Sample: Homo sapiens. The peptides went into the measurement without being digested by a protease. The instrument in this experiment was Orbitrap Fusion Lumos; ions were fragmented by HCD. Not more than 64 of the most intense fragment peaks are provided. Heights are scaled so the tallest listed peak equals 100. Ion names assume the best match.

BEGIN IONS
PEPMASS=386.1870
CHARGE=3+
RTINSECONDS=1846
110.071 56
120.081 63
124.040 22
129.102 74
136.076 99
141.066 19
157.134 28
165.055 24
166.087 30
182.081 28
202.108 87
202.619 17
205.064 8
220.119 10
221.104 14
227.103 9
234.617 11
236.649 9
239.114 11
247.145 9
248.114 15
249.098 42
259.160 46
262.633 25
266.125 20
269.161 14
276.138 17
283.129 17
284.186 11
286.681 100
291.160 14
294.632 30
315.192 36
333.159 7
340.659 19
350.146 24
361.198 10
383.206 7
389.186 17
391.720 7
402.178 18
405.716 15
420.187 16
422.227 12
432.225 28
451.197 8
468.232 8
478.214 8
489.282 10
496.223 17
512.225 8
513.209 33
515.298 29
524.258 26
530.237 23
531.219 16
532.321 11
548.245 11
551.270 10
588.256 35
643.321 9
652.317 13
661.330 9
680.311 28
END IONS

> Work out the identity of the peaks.
182.081 -> y1, 283.129 -> y2, 420.187 -> y3, 548.245 -> y4, 661.330 -> y5, 205.064 -> b2, 333.159 -> b3, 496.223 -> b4, 402.178 -> y3-H2O, 530.237 -> y4-H2O, 531.219 -> y4-NH3, 643.321 -> y5-H2O, 468.232 -> y7-NH3^2, 141.066 -> b2-CH4SO, 269.161 -> b3-CH4SO, 432.225 -> b4-CH4SO, 478.214 -> b4-H2O, 110.071 -> imm(H), 136.076 -> imm(Y)

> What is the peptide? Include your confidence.
GM(+15.99)KYIQHTY, 0.99

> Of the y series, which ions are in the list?
y1, y2, y3, y4 and y5.

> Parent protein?
Rho GDP-dissociation inhibitor 1 (ARHGDIA, P52565), residues 125 to 133.

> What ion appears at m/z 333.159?
m/z 333.159 represents b3, namely the first 3 residues (GMK), charge 1+.